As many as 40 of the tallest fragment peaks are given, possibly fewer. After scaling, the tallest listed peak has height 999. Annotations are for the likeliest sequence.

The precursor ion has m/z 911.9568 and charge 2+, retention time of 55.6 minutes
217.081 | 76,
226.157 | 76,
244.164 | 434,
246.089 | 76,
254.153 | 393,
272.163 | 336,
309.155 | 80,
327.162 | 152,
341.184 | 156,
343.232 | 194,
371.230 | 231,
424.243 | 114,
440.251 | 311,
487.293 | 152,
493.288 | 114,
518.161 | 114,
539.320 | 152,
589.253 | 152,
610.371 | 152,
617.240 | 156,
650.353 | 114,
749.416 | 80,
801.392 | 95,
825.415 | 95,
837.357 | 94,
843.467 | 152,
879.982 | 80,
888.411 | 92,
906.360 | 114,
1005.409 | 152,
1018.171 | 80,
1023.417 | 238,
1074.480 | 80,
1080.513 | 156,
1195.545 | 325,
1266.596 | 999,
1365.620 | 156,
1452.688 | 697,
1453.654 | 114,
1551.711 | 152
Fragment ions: 244.164 is y2; 343.232 is y3; 487.293 is y5; 650.353 is y6; 749.416 is y7; 1080.513 is y10; 1195.545 is y11; 1266.596 is y12; 1452.688 is y14; 272.163 is b3; 371.230 is b4; 1074.480 is b11; 226.157 is y2-18; 254.153 is b3-18; 440.251 is b5-18; 539.320 is b6-18; 217.081 is int DT; 341.184 is int SGVP
Proposed peptide: GTIVSVADDTDVYSGVPK
Assignment confidence: secure
Chemical formula: C79H127N19O30
Matched intensity: 65%
Backbone bonds with an ion: 10 of 17
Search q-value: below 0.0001
Protein: Legumain-like (LOC109106033, A0A9Q9YCQ7)

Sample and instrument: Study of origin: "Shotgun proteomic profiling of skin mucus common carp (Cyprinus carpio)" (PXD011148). The sample material stems from Cyprinus carpio. Sample details: material: skin mucus; treatment: Ichthyophthirius multifiliis exposure by cohabitation; time: 9 days post-exposure; group: exposed 9 days. The enzyme used for digestion was trypsin. Source instrument: TripleTOF 5600.